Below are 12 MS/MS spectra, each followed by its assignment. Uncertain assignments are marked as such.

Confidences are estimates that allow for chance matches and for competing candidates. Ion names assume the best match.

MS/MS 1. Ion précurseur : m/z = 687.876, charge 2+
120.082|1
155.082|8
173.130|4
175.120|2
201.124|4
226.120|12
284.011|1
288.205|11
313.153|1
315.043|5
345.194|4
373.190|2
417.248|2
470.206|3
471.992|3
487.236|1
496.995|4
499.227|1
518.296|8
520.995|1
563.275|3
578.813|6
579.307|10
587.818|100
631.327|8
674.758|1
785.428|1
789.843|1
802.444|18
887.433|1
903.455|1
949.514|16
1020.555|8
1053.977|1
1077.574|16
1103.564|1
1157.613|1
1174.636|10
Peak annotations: 175.120 (y1 +R); 288.205 (y2 +L); 417.248 (y3 +E); 518.296 (y4 +T); 802.444 (y7 +NGL); 949.514 (y8 +F); 1020.555 (y9 +A); 1077.574 (y10 +G); 1174.636 (y11 +P); 587.818 (y11++); 201.124 (b2 +IS); 578.813 (y11-H2O++); 579.307 (y11-NH3++); 173.130 (a2); 155.082 (int PG); 226.120 (int PGA); 313.153 (int SPGA); 373.190 (int PGAF); 487.236 (int PGAFN); 120.082 (immonium F)
Best match: ISPGAFNGLTELR - 99%
Theoretical neutral mass: 1373.7303 Da
Backbone bonds with an ion: 9 of 12
Neutral mass: 1373.737 Da

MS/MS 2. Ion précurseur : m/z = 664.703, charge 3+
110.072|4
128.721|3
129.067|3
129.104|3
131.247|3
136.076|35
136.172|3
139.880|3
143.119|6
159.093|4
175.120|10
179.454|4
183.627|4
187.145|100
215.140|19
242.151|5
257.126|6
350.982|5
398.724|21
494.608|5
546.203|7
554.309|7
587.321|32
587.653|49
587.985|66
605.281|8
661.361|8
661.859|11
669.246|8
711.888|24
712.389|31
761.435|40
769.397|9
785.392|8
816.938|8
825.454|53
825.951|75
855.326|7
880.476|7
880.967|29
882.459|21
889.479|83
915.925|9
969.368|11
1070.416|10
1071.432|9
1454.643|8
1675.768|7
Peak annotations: 175.120 (y1 +R); 554.309 (y4 +HLE); 769.397 (y6 +SQ); 661.361 (y10++); 711.888 (y11++ +T); 825.454 (y13++ +QV); 889.479 (y14++ +Q); 215.140 (b2 +TL); 816.938 (y13-NH3++); 880.476 (y14-H2O++); 880.967 (y14-NH3++); 187.145 (a2); 242.151 (int LQ); 257.126 (int QQ); 110.072 (immonium H); 159.093 (immonium W); 661.859 (y10++ iso1); 712.389 (y11++ iso1); 825.951 (y13++ iso1)
Best match: TLQQVTRPWLSQHLER - 90%
Theoretical neutral mass: 1991.0701 Da
Backbone bonds with an ion: 7 of 15
Neutral mass: 1991.087 Da

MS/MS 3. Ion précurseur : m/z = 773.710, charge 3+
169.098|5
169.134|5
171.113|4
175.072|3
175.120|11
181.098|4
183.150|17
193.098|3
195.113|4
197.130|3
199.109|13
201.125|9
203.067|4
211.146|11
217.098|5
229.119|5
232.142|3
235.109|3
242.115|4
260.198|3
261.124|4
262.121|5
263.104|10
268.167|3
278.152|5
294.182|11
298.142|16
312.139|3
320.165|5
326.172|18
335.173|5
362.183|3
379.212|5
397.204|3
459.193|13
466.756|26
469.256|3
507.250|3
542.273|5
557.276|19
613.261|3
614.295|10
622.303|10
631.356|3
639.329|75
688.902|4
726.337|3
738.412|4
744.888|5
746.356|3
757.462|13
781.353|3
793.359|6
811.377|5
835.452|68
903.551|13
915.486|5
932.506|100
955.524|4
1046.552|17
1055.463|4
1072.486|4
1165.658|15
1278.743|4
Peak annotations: 175.120 (y1 +R); 232.142 (y2 +G); 379.212 (y3 +F); 542.273 (y4 +Y); 639.329 (y5 +P); 320.165 (y5++); 835.452 (y7 +PV); 932.506 (y8 +P); 466.756 (y8++); 1046.552 (y9 +N); 744.888 (y13++); 203.067 (b2 +N[Deamidated]S); 362.183 (y3-NH3); 622.303 (y5-NH3); 915.486 (y8-NH3); 298.142 (b3-H2O); 175.072 (a2); 169.134 (int PV-CO); 171.113 (int PT-CO); 181.098 (int PT-H2O); 183.150 (int LP-CO); 195.113 (int PP); 197.130 (int PV); 199.109 (int PT); 201.125 (int SL); 211.146 (int LP); 261.124 (int PY); 262.121 (int FN); 294.182 (int PPV); 459.193 (int PTME); 557.276 (int PPTFN)
Best match: N[Deamidated]SLPTMEGPPTFNPPVPYFGR - 99%
Theoretical neutral mass: 2318.1042 Da
Backbone bonds with an ion: 10 of 20
Neutral mass: 2318.108 Da

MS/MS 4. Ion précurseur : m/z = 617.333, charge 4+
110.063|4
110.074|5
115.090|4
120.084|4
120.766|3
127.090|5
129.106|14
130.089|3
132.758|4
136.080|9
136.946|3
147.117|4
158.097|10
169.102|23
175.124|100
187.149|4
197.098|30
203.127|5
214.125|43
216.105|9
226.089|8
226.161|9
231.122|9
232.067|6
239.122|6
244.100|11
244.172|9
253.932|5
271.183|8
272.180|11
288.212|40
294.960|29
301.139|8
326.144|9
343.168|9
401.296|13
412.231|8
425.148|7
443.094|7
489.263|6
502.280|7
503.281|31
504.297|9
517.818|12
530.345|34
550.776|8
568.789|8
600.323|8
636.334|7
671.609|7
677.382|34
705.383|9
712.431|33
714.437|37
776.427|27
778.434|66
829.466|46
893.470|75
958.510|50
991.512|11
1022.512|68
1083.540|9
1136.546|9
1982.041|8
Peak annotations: 1136.546 (y9); 778.434 (b13-H2O++); 120.084 (immonium F)
Best match: SFVYPIRLVRVNEDTM[Oxidation]ELIR - 60%
Neutral mass: 2465.303 Da

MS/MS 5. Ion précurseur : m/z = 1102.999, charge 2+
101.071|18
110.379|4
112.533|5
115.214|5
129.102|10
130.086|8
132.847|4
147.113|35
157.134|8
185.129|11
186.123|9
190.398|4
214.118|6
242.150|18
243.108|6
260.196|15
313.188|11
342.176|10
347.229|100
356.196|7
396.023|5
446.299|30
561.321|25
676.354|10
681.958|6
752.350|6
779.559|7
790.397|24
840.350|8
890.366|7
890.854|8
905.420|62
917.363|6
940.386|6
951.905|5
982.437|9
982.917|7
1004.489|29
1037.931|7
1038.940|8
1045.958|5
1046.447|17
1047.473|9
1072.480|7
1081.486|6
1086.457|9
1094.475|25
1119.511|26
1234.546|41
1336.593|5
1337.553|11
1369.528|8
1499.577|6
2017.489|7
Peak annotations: 147.113 (y1 +K); 260.196 (y2 +L); 347.229 (y3 +S); 446.299 (y4 +V); 561.321 (y5 +D); 676.354 (y6 +D); 790.397 (y7 +N); 905.420 (y8 +D); 1004.489 (y9 +V); 1119.511 (y10 +D); 1234.546 (y11 +D); 356.196 (b3 +[Carbamyl]-QLA); 129.102 (y1-H2O); 130.086 (y1-NH3); 951.905 (y17-H2O++); 1094.475 (prec-NH3++); 157.134 (int LA-CO); 185.129 (int LA); 242.150 (int LQ); 313.188 (int ALQ); 101.071 (immonium Q)
Best match: [Carbamyl]-QLALQN[Deamidated]VC[Carbamidomethyl]DDVDNDDVSLK - 65%; alternatively [Carbamyl]-QLALQ[Deamidated]NVC[Carbamidomethyl]DDVDNDDVSLK - 25%
The fragments leave the site open.
Neutral mass: 2203.983 Da

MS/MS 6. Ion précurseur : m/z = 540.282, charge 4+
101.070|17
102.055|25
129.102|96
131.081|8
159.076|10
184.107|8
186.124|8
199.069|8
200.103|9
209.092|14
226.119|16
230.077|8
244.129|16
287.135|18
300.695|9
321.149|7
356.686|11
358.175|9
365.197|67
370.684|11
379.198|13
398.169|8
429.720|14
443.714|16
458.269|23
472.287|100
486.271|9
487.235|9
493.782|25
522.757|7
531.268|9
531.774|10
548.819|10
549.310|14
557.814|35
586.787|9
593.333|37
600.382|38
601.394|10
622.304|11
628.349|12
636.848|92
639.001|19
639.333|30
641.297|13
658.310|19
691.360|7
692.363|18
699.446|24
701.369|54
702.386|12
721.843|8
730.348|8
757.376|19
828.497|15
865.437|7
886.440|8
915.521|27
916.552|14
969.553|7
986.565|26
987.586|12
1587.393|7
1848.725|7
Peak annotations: 472.287 (y4); 600.382 (y5 +K); 300.695 (y5++); 699.446 (y6 +V); 828.497 (y7 +E); 915.521 (y8 +S); 458.269 (y8++); 986.565 (y9 +A); 493.782 (y9++); 557.814 (y10++ +Q); 593.333 (y11++ +A); 636.848 (y12++ +S); 701.369 (y13++ +E); 865.437 (y16++ +DNV); 639.001 (y18+++ +GK); 244.129 (b2 +DK); 658.310 (b6); 757.376 (b7 +V); 379.198 (b7++); 886.440 (b8 +E); 443.714 (b8++); 487.235 (b9++ +S); 522.757 (b10++ +A); 586.787 (b11++ +Q); 622.304 (b12++ +A); 730.348 (b14++ +SE); 969.553 (y9-NH3); 548.819 (y10-H2O++); 549.310 (y10-NH3++); 692.363 (y13-H2O++); 226.119 (b2-H2O); 641.297 (b6-NH3); 321.149 (b6-NH3++); 370.684 (b7-NH3++); 131.081 (int SA-CO); 159.076 (int SA); 186.124 (int KG); 200.103 (int AQ); 230.077 (int DN); 287.135 (int SAQ); 358.175 (int KDN); 101.070 (immonium Q); 102.055 (immonium E); 639.333 (y18+++ iso1)
Best match: DKGKDNVESAQASEVKPLRS - 98%
Theoretical neutral mass: 2157.1026 Da
Backbone bonds with an ion: 13 of 19
Neutral mass: 2157.099 Da

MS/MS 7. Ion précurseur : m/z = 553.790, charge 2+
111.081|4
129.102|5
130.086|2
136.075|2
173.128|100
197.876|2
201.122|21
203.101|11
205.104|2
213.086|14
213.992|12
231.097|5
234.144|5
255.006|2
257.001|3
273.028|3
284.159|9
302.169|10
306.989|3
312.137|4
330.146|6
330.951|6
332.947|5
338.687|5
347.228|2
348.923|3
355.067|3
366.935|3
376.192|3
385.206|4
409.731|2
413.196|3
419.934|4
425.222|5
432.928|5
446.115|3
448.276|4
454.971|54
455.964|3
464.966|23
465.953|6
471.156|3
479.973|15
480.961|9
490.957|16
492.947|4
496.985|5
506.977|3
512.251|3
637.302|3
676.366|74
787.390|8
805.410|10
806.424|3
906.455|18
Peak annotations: 234.144 (y2 +SK); 347.228 (y3 +L); 448.276 (y4 +T); 676.366 (y6 +PM); 338.687 (y6++); 805.410 (y7 +E); 906.455 (y8 +T); 201.122 (b2 +SL); 302.169 (b3 +T); 129.102 (y1-H2O); 130.086 (y1-NH3); 787.390 (y7-H2O); 284.159 (b3-H2O); 413.196 (b4-H2O); 173.128 (a2); 203.101 (int TE-CO); 213.086 (int TE-H2O); 231.097 (int TE); 312.137 (int PMT-H2O); 330.146 (int PMT)
Best match: SLTEPMTLSK - 99%
Theoretical neutral mass: 1105.5689 Da
Backbone bonds with an ion: 6 of 9
Neutral mass: 1105.565 Da

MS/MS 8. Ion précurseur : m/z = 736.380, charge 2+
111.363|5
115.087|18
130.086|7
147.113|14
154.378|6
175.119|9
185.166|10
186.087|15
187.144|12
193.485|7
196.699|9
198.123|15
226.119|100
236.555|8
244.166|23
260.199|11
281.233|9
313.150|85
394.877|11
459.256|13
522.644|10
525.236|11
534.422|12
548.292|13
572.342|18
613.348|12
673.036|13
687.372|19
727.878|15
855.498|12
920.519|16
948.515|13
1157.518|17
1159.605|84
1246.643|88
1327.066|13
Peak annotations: 147.113 (y1 +K); 244.166 (y2 +P); 459.256 (y4 +TN); 572.342 (y5 +I); 687.372 (y6 +D); 1159.605 (y10); 1246.643 (y11 +S); 226.119 (b2 +PQ); 313.150 (b3 +S); 525.236 (b5 +PD); 130.086 (y1-NH3); 198.123 (a2)
Best match: PQSPDFLDITNPK - 90%
Theoretical neutral mass: 1470.7355 Da
Backbone bonds with an ion: 8 of 12
Neutral mass: 1470.745 Da

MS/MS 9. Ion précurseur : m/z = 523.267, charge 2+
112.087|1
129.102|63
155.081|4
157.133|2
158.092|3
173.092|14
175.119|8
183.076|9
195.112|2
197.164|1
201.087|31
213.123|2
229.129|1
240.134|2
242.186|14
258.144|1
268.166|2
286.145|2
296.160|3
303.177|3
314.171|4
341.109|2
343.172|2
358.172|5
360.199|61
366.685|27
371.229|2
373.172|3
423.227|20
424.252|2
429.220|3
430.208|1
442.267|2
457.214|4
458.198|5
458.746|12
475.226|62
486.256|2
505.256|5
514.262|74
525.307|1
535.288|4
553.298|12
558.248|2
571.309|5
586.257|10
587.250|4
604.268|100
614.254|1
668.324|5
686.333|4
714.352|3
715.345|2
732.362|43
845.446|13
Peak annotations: 175.119 (y1 +R); 303.177 (y3 +GA); 360.199 (y4 +G); 475.226 (y5 +N[Deamidated]); 604.268 (y6 +E); 732.362 (y7 +K); 366.685 (y7++); 845.446 (y8 +L); 423.227 (y8++); 458.746 (y9++ +A); 201.087 (b2 +EA); 314.171 (b3 +L); 442.267 (b4 +K); 571.309 (b5 +E); 686.333 (b6 +N[Deamidated]); 158.092 (y1-NH3); 229.129 (y2-NH3); 343.172 (y4-NH3); 458.198 (y5-NH3); 586.257 (y6-H2O); 714.352 (y7-H2O); 358.172 (y7-NH3++); 183.076 (b2-H2O); 296.160 (b3-H2O); 424.252 (b4-H2O); 553.298 (b5-H2O); 668.324 (b6-H2O); 173.092 (a2); 514.262 (prec-H2O++); 240.134 (int KE-H2O); 242.186 (int LK); 258.144 (int KE); 371.229 (int LKE); 373.172 (int KEN[Deamidated]); 486.256 (int LKEN[Deamidated]); 112.087 (immonium R-NH3)
Best match: EALKEN[Deamidated]GGAR - 99%
Theoretical neutral mass: 1044.5200 Da
Backbone bonds with an ion: 8 of 9
Neutral mass: 1044.519 Da

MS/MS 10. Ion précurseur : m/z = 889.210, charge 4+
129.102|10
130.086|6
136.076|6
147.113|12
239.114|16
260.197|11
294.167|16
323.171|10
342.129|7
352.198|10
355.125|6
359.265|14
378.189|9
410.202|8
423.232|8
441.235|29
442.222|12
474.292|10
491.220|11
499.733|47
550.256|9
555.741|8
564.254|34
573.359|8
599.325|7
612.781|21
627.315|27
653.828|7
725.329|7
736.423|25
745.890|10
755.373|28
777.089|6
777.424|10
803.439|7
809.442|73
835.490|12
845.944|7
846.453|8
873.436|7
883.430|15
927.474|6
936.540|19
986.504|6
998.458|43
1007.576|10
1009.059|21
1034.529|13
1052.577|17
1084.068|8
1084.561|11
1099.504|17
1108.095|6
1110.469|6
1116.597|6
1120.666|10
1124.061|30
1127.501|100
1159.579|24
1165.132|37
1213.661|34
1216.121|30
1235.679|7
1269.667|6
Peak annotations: 147.113 (y1 +K); 260.197 (y2 +L); 359.265 (y3 +V); 474.292 (y4 +D); 573.359 (y5 +V); 736.423 (y6 +Y); 835.490 (y7 +V); 936.540 (y8 +T); 1007.576 (y9 +A); 1120.666 (y10 +L); 1235.679 (y11 +D); 1009.059 (y17++); 1052.577 (y18++ +S); 1116.597 (y19++ +Q); 1165.132 (y20++ +P); 777.089 (y20+++); 1213.661 (y21++ +P); 809.442 (y21+++); 294.167 (b2 +RH); 441.235 (b3 +F); 627.315 (b4 +W); 755.373 (b5 +Q); 378.189 (b5++); 883.430 (b6 +Q); 442.222 (b6++); 998.458 (b7 +D); 499.733 (b7++); 1127.501 (b8 +E); 564.254 (b8++); 612.781 (b9++ +P); 725.329 (b11++ +PQ); 129.102 (y1-H2O); 130.086 (y1-NH3); 1108.095 (y19-NH3++); 1269.667 (y22-NH3++); 491.220 (b7-NH3++); 1110.469 (b8-NH3); 555.741 (b8-NH3++); 1099.504 (a8); 323.171 (int PPQ); 342.129 (int DEP); 410.202 (int PPQS); 136.076 (immonium Y); 777.424 (y20+++ iso1)
Best match: RHFWQQDEPPQSPWDRVKDLATVYVDVLK as its M+1 isotope - 90%
Theoretical neutral mass: 3551.7950 Da
Backbone bonds with an ion: 22 of 28
Neutral mass: 3552.811 Da (M+1 peak)

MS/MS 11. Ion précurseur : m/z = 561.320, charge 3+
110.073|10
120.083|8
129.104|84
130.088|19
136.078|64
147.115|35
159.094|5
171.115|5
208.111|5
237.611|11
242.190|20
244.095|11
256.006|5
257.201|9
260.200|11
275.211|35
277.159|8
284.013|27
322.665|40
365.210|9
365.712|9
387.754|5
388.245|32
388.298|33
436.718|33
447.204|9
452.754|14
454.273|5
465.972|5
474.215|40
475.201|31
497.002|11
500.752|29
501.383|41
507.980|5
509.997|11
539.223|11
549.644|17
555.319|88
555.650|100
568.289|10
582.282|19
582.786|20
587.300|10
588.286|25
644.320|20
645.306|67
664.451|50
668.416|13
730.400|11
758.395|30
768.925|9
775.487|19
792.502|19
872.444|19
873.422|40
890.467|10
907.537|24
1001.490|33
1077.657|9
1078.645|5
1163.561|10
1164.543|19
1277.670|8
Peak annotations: 147.115 (y1 +K); 275.211 (y2 +K); 388.298 (y3 +L); 501.383 (y4 +L); 792.502 (y7 +FGS); 907.537 (y8 +D); 454.273 (y8++); 890.467 (b8); 129.104 (y1-H2O); 130.088 (y1-NH3); 257.201 (y2-H2O); 775.487 (y7-NH3); 387.754 (y7-H2O++); 388.245 (y7-NH3++); 582.786 (b11-NH3++); 1277.670 (b12-NH3); 555.650 (prec-NH3+++); 171.115 (int GI); 242.190 (int LK); 120.083 (immonium F)
Best match: EFLKSGIDFGSLLKK - 90%
Theoretical neutral mass: 1680.9451 Da
Backbone bonds with an ion: 6 of 14
Neutral mass: 1680.938 Da

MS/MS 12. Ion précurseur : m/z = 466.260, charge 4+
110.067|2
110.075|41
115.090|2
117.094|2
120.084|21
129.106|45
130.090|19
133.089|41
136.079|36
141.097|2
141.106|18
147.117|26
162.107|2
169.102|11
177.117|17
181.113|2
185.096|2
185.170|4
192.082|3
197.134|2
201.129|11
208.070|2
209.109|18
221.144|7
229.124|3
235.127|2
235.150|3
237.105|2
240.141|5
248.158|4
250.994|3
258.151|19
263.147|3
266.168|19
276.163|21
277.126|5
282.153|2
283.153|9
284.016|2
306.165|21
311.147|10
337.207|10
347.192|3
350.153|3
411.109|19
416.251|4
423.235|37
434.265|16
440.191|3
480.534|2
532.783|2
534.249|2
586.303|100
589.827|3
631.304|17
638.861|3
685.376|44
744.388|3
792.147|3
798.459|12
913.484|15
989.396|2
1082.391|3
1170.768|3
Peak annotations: 913.484 (y7); 532.783 (b10++); 638.861 (b12++ +LV)
Best match: GPRRRASPADLVYFEK - 60%
Neutral mass: 1861.011 Da

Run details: The material is from Homo sapiens. How were the ions fragmented? By HCD.